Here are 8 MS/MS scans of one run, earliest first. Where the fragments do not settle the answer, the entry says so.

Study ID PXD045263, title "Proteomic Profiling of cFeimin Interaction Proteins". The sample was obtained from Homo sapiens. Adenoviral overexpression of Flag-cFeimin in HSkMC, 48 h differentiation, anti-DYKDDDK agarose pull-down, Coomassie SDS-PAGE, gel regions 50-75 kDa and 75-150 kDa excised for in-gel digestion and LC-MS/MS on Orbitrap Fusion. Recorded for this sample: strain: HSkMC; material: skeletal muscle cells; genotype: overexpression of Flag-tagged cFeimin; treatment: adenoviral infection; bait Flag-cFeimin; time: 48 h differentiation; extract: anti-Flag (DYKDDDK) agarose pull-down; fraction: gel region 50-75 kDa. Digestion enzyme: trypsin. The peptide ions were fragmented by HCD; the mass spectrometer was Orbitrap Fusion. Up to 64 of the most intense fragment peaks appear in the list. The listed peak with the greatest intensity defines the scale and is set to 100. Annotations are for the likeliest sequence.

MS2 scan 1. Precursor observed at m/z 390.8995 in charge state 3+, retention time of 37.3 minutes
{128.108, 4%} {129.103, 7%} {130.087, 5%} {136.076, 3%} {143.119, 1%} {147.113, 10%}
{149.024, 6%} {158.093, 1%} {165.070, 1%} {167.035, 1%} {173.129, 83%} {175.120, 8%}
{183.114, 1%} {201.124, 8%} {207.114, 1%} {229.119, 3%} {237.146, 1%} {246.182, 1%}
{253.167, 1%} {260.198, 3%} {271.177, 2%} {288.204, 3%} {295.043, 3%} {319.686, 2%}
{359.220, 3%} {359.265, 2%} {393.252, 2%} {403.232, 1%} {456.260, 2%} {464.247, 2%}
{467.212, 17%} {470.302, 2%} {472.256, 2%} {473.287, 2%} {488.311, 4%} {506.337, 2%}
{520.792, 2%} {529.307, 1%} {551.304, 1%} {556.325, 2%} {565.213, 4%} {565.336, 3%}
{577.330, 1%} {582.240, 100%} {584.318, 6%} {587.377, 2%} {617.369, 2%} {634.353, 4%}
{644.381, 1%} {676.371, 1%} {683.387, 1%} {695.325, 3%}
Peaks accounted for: 147.113 = y1 +K, 260.198 = y2 +L, 359.265 = y3 +V, 488.311 = y4 +E, 587.377 = y5 +V, 529.307 = y9^2+, 456.260 = b4, 584.318 = b5 +Q, 683.387 = b6 +V, 129.103 = y1-H2O, 130.087 = y1-NH3, 470.302 = y4-H2O, 520.792 = y9-NH3^2+, 253.167 = b2-NH3, 556.325 = a5
Match: IREGQVEVLK
Estimated probability: 90%
Protein: Caveolae-associated protein 1 (CAVIN1, Q6NZI2)
Position in protein: 328-337
Protein's organism: Homo sapiens
Order not shown by the fragments: R2-G4

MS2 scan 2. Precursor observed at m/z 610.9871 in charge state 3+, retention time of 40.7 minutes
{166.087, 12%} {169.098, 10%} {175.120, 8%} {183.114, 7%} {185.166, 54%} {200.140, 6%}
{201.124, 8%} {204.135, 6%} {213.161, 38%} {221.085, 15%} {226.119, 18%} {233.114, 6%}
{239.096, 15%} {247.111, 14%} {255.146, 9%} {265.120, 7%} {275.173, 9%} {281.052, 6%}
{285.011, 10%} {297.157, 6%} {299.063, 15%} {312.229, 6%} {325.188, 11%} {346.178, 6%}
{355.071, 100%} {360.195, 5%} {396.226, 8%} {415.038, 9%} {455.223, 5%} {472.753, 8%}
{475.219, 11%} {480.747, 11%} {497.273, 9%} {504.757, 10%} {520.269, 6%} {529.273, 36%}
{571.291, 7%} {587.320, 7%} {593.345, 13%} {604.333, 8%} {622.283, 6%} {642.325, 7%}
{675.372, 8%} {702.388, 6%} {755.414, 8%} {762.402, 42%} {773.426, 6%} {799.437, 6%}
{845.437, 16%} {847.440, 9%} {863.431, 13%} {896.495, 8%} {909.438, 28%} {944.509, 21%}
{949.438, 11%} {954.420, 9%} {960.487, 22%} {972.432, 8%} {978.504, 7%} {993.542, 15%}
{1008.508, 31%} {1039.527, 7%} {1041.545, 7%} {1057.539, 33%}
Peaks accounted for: no assignments
Match: no confident match

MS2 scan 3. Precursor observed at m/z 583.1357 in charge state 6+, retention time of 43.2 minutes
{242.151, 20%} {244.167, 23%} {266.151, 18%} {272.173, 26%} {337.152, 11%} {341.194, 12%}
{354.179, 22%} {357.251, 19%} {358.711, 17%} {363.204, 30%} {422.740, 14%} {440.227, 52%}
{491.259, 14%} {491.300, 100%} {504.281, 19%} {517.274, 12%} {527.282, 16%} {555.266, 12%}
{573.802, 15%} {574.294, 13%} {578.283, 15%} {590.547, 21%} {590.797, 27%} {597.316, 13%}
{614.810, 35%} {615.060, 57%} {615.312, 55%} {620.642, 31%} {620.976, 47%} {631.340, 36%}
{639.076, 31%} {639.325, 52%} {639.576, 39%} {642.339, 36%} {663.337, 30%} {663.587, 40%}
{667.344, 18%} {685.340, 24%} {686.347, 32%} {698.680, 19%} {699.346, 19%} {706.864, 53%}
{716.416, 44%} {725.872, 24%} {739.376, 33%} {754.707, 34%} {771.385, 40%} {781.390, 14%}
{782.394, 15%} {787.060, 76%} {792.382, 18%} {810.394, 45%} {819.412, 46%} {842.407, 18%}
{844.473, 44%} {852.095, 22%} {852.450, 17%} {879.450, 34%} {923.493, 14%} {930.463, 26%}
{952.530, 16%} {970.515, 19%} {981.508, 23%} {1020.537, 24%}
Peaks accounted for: 341.194 = y3 +HGK, 782.394 = y7, 879.450 = y8 +P, 440.227 = y8^2+, 685.340 = y12^2+, 930.463 = y16^2+, 620.642 = y16^3+, 698.680 = y18^3+ +PH, 754.707 = y20^3+ +PA, 787.060 = y21^3+ +P, 819.412 = y22^3+ +P, 491.300 = b5, 716.416 = b7 +PQ, 358.711 = b7^2+, 844.473 = b8 +Q, 422.740 = b8^2+, 266.151 = int(PPA), 354.179 = int(PQQ), 363.204 = int(PPPA), 597.316 = int(PPPAPH), 620.976 = y16^3+ isotope
Match: KPPPAPQQPPPPPAPHPQQHPQQHPQNQAHGK
Estimated probability: 90%
Protein: Cytoskeleton-associated protein 4 (CKAP4, Q07065)
Position in protein: 35-66
Protein's organism: Homo sapiens
Order not shown by the fragments: K1-A5, P6-Q7, P13-A14, P15-H16, P17-H20, P21-H24, Q26-A29, H30-K32

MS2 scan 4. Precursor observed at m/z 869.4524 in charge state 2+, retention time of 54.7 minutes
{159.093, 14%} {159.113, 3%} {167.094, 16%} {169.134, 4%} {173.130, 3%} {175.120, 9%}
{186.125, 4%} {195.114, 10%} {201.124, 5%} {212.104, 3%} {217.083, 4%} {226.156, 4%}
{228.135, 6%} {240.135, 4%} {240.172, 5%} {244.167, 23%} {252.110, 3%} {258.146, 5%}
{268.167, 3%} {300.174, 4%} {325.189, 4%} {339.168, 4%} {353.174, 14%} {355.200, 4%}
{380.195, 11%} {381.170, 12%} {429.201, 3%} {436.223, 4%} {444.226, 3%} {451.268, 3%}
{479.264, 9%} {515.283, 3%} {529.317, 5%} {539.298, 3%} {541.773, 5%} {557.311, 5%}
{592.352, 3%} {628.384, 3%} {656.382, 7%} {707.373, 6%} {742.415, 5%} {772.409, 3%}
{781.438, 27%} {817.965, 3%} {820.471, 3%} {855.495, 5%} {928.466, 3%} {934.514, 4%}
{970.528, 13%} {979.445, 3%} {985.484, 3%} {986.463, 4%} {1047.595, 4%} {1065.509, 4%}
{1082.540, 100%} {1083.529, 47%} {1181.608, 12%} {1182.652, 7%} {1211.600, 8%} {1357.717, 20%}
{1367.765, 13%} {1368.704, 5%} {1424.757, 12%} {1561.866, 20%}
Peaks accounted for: 175.120 = y1 +R, 436.223 = y9^2+, 928.466 = y10 +G, 985.484 = y11 +G, 1082.540 = y12 +P, 541.773 = y12^2+, 1181.608 = y13 +V, 258.146 = b3 +LGS, 557.311 = b5 +LW, 656.382 = b6 +V, 1065.509 = y12-NH3, 240.135 = b3-H2O, 539.298 = b5-H2O, 529.317 = a5, 628.384 = a6, 212.104 = int(PGG), 444.226 = int(GSLW), 159.093 = imm W
Match: LGSLWVPGGQGGSGNPVR
Estimated probability: 90%
Protein: Antigen peptide transporter 1 (TAP1, Q03518)
Position in protein: 157-174
Protein's organism: Homo sapiens
Order not shown by the fragments: L1-S3, L4-W5, Q10-V17

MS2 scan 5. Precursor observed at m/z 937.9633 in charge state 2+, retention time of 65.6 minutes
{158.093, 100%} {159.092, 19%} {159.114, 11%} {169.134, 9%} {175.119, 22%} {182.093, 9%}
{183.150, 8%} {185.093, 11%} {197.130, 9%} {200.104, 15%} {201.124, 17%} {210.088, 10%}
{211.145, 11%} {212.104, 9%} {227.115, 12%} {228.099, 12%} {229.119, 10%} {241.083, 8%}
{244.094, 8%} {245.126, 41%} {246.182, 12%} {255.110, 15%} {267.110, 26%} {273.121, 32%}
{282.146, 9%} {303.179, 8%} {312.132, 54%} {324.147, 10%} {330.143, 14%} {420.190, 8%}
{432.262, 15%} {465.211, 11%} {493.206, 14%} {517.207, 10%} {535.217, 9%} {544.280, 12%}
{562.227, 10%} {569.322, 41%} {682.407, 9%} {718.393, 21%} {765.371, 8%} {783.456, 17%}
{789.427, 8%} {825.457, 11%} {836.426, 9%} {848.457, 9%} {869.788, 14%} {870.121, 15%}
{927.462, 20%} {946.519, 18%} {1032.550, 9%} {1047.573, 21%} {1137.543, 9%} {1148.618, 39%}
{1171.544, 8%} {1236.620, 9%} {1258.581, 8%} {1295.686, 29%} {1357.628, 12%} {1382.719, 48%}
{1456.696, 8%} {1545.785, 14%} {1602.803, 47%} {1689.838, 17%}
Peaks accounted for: no assignments
Match: no reliable match

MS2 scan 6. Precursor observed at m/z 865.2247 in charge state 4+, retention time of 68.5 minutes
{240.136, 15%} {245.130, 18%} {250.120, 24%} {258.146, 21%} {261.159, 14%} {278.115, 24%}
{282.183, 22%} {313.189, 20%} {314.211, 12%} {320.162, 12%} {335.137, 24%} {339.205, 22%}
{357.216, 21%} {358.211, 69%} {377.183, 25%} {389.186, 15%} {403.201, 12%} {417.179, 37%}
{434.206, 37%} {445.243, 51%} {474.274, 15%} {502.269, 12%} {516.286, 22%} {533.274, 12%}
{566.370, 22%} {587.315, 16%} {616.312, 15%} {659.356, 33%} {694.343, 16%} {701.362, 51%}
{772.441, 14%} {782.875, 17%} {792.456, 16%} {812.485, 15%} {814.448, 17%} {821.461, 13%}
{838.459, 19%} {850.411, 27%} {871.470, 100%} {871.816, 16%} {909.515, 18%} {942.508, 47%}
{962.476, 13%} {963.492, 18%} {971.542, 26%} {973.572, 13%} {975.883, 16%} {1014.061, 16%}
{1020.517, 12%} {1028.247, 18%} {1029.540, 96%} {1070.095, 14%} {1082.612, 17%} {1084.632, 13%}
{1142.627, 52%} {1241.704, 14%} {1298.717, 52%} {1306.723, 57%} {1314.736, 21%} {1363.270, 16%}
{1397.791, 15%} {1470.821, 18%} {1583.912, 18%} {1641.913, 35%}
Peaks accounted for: 261.159 = y2 +NK, 358.211 = y3 +P, 445.243 = y4 +S, 516.286 = y5 +A, 587.315 = y6 +A, 701.362 = y7 +N, 814.448 = y8 +I, 871.470 = y9 +G, 942.508 = y10 +A, 1029.540 = y11 +S, 1142.627 = y12 +L, 1241.704 = y13 +V, 1298.717 = y14 +G, 1397.791 = y15 +V, 1641.913 = y17 +PF, 821.461 = y17^2+, 1070.095 = y22^2+, 1306.723 = y26^2+, 1363.270 = y27^2+ +L, 975.883 = y29^3+ +TV, 377.183 = b3 +VNY, 434.206 = b4 +G, 533.274 = b5 +V, 417.179 = b4-NH3, 616.312 = b6-H2O, 240.136 = int(GVT-H2O), 245.130 = int(PF), 250.120 = int(NY-CO), 258.146 = int(GVT), 278.115 = int(NY), 313.189 = int(PSK), 314.211 = int(TVL), 320.162 = int(YGV), 335.137 = int(NYG), 357.216 = int(GVTV), 474.274 = int(PTFK), 659.356 = int(PTFKGQ)
Match: VNYGVTVLPTFKGQPSKPFVGVLSAGINAASPNK
Estimated probability: 99%
Protein: Maltose/maltodextrin-binding periplasmic protein (malE, P0AEX9)
Position in protein: 266-299
Protein's organism: Escherichia coli
Order not shown by the fragments: V1-Y3, T6-V7, P9-K12, G13-K17, P18-F19, N33-K34

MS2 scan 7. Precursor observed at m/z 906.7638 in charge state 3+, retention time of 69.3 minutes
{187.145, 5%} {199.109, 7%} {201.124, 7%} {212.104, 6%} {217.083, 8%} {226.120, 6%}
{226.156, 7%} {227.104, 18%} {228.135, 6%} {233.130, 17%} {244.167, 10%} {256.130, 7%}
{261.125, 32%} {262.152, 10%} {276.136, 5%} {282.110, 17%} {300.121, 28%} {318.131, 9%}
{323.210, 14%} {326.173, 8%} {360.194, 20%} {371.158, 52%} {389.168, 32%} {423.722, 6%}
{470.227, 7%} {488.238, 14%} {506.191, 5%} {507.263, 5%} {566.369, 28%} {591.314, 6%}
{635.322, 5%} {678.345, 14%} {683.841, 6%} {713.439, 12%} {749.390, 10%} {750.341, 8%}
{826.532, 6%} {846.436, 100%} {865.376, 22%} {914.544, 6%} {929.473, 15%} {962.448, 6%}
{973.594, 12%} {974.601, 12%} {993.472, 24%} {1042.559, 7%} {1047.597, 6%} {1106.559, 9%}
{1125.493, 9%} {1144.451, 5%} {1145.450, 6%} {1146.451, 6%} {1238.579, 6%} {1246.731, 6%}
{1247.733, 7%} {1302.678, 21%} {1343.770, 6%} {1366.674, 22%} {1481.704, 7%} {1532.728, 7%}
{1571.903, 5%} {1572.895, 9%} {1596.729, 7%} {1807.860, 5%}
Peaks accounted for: 262.152 = y2 +SR, 591.314 = y5 +SLE, 678.345 = y6 +S, 749.390 = y7 +A, 846.436 = y8 +P, 423.722 = y8^2+, 993.472 = y9 +M(ox), 1106.559 = y10 +L, 1366.674 = y12 +PY, 683.841 = y12^2+, 1481.704 = y13 +D, 1596.729 = y14 +D, 217.083 = b2 +DT, 318.131 = b3 +T, 389.168 = b4 +A, 488.238 = b5 +V, 929.473 = y9-CH4SO, 1042.559 = y10-CH4SO, 1302.678 = y12-CH4SO, 1532.728 = y14-CH4SO, 1807.860 = y16-CH4SO, 300.121 = b3-H2O, 371.158 = b4-H2O, 470.227 = b5-H2O, 201.124 = int(SL), 233.130 = int(PY-CO), 256.130 = int(PAS), 261.125 = int(PY), 276.136 = int(FQ), 360.194 = int(VPY), 506.191 = int(FQDD), 507.263 = int(PYVF), 635.322 = int(PYVFQ)
Match: DTTAVPYVFQDDPYLM(ox)PASSLESR
Estimated probability: 90%
Protein: Small ribosomal subunit protein mS39 (PTCD3, Q96EY7)
Position in protein: 81-104
Protein's organism: Homo sapiens
Order not shown by the fragments: D1-T2, P6-Q10, P13-Y14, S20-E22, S23-R24

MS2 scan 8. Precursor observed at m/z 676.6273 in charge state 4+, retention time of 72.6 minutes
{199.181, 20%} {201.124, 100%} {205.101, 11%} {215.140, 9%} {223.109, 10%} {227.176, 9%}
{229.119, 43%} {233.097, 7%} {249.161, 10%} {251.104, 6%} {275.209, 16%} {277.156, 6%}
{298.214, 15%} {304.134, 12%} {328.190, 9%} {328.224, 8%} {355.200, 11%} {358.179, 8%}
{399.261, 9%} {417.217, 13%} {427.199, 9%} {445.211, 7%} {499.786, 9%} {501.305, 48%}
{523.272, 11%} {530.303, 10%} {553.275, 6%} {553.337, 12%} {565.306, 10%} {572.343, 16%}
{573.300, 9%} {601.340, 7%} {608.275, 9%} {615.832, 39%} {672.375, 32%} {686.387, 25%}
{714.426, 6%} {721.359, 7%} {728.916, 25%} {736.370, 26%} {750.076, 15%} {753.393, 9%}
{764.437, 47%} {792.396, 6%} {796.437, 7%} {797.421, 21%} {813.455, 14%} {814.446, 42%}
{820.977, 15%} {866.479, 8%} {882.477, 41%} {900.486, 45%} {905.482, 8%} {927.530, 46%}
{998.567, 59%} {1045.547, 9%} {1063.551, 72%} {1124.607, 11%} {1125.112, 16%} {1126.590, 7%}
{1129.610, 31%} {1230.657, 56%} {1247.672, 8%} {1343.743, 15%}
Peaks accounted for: 275.209 = y2 +KK, 501.305 = y4 +PE, 572.343 = y5 +A, 686.387 = y6 +N, 814.446 = y7 +Q, 927.530 = y8 +I, 998.567 = y9 +A, 499.786 = y9^2+, 1129.610 = y10 +M, 565.306 = y10^2+, 1230.657 = y11 +T, 615.832 = y11^2+, 1343.743 = y12 +I, 672.375 = y12^2+, 728.916 = y13^2+ +L, 764.437 = y14^2+ +A, 820.977 = y15^2+ +I, 1124.607 = y20^2+, 750.076 = y20^3+, 229.119 = b2 +DL, 328.190 = b3 +V, 553.337 = b5 +KP, 813.455 = b7 +PY, 900.486 = b8 +S, 1063.551 = b9 +Y, 1247.672 = b11 +IA, 797.421 = y7-NH3, 882.477 = b8-H2O, 1045.547 = b9-H2O, 523.272 = b9-H2O^2+, 201.124 = a2, 199.181 = int(LI-CO), 205.101 = int(TM-CO), 215.140 = int(IT), 223.109 = int(YS-CO), 227.176 = int(LI), 233.097 = int(TM), 249.161 = int(YI-CO), 251.104 = int(YS), 277.156 = int(YI), 298.214 = int(IAL), 304.134 = int(TMA), 328.224 = int(LIT), 355.200 = int(PEK), 358.179 = int(PPY), 399.261 = int(ALIT), 417.217 = int(ITMA), 445.211 = int(PPYS), 608.275 = int(PPYSY), 721.359 = int(PPYSYI), 1125.112 = y20^2+ isotope
Match: DLVKPPYSYIALITMAIQNAPEKK
Estimated probability: 99%
Protein: Forkhead box protein C2 (FOXC2, Q99958)
Position in protein: 69-92
Protein's organism: Homo sapiens
Order not shown by the fragments: D1-L2, P6-Y7, P21-E22